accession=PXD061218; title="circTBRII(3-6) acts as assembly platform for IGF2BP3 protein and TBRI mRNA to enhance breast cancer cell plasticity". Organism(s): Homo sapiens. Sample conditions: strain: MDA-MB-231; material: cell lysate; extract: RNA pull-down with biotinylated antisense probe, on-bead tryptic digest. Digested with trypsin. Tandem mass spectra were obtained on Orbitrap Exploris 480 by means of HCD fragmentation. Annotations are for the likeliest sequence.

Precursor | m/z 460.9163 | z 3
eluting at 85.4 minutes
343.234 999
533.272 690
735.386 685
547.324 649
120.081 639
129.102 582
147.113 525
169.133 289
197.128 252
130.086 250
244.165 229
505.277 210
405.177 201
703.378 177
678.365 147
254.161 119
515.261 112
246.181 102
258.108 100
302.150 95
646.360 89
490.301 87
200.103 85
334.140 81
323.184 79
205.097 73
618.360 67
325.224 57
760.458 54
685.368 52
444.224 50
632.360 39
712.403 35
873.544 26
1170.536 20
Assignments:
120.08 → immonium F
129.10 → y1-H2O
130.09 → y1-NH3
147.11 → y1
169.13 → int. PV-CO
197.13 → int. PV
205.10 → int. FG
246.18 → y2
258.11 → int. GEA
302.15 → int. GFP
325.22 → y3-H2O
334.14 → int. FGE
343.23 → y3
405.18 → int. FGEA
444.22 → b4-H2O
490.30 → y4
505.28 → a5
515.26 → b5-H2O
533.27 → b5
547.32 → y5
618.36 → a6
646.36 → b6
678.37 → y6
685.37 → b7-H2O
703.38 → b7
735.39 → y7
Rank 1: KFGEAIGMGFPVK
Confidence: almost certain
Mods: none | Molecular formula: C65H101N15O16S | Calculated mass: 1379.7271 Da | Error: -0.1 ppm | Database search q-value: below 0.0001 | Taxon: Homo sapiens